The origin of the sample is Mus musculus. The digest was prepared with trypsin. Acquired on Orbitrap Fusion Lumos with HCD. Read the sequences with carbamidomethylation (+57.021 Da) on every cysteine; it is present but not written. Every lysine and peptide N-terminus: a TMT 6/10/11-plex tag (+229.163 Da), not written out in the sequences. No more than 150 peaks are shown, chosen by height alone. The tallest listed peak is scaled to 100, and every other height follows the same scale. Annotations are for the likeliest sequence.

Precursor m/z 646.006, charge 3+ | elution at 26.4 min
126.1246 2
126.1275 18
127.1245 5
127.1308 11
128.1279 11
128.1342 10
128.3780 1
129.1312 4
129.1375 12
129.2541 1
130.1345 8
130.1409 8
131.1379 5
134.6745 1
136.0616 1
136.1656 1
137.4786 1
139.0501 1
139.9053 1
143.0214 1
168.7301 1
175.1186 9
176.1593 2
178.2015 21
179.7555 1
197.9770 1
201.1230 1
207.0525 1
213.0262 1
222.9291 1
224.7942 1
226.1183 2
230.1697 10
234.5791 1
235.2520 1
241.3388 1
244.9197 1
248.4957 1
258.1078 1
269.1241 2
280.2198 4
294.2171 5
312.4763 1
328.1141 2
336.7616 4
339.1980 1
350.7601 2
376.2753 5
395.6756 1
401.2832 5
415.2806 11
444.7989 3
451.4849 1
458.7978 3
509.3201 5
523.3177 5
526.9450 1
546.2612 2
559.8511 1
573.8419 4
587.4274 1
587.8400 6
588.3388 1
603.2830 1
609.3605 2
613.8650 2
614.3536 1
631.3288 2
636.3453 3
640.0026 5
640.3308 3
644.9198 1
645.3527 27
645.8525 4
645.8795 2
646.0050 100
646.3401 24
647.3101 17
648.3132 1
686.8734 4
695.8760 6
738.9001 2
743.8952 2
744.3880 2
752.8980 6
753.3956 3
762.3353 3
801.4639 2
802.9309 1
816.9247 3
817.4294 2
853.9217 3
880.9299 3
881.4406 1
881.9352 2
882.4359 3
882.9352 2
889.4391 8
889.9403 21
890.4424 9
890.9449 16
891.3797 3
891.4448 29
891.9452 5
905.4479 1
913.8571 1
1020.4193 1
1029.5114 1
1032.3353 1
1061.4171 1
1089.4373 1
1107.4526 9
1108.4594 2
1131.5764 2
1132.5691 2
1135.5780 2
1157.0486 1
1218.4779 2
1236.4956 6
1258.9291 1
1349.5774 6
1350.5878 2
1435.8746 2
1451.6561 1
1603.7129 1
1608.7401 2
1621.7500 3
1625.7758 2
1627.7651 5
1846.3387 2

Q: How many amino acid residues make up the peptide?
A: 12 residues.

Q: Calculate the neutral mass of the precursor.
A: Computed: 1934.996 Da. Method: (m/z − 1.00728) × 3.

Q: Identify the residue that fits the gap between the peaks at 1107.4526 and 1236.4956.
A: The residue mass of glutamate (E) is 129.0426, which matches the gap of 129.0430.

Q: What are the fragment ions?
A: 175.12 y1, 546.26 y4, 762.34 y6, 891.38 y7, 1020.42 y8, 1107.45 y9, 1236.50 y10, 1349.58 y11, 587.43 b1, 294.22 b1++, 350.76 b2++, 415.28 b3++, 458.80 b4++, 523.32 b5++, 587.84 b6++, 695.88 b8++, 752.90 b9++, 816.92 b10++, 1089.44 y9-H2O, 1218.48 y10-H2O, 636.35 b7-H2O++, 686.87 b8-H2O++, 743.90 b9-H2O++, 640.00 precursor-H2O+++, 646.01 precursor+++, 230.17 tag ion, 126.12 reporter ion, 126.13 reporter ion, 127.12 reporter ion, 127.13 reporter ion, 128.13 reporter ion, 128.13 reporter ion, 129.13 reporter ion, 129.14 reporter ion, 130.13 reporter ion, 130.14 reporter ion, 131.14 reporter ion, 588.34 b6++ 13C, 646.34 precursor+++ 13C, 753.40 b9++ 13C, 817.43 b10++ 13C, 1108.46 y9 13C, 1350.59 y11 13C

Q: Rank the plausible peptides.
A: KIESEEDTNQER, 0.99

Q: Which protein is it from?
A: Golgi phosphoprotein 3-like (Golph3l, Q8R088), residues 20 to 31.